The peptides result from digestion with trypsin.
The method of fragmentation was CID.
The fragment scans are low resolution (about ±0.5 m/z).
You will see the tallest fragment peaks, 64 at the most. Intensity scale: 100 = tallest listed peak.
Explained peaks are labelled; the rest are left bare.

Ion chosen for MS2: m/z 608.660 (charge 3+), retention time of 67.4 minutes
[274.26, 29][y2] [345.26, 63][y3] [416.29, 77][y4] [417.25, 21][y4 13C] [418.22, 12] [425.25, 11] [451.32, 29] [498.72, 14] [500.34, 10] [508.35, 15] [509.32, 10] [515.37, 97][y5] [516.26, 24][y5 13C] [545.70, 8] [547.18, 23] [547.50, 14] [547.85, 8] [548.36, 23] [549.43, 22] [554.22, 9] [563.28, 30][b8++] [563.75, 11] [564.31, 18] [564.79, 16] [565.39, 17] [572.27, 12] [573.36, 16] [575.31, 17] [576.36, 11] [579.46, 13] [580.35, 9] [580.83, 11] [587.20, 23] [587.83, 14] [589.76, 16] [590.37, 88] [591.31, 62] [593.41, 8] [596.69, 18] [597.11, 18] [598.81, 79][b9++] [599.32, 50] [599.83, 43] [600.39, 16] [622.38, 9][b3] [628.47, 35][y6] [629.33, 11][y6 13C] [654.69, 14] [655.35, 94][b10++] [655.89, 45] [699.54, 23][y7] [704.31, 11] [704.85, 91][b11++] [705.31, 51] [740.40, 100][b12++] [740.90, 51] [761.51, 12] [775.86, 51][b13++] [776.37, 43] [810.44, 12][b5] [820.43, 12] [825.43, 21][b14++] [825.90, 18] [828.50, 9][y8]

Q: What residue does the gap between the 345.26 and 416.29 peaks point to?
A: Gap 71.03: alanine (A), residue mass 71.04.

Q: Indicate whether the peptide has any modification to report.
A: Yes. What should be reported: a TMTpro tag on the N-terminus.

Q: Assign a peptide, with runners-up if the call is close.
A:
* (+304.21)-ETSSTGEEALVAAVR 0.99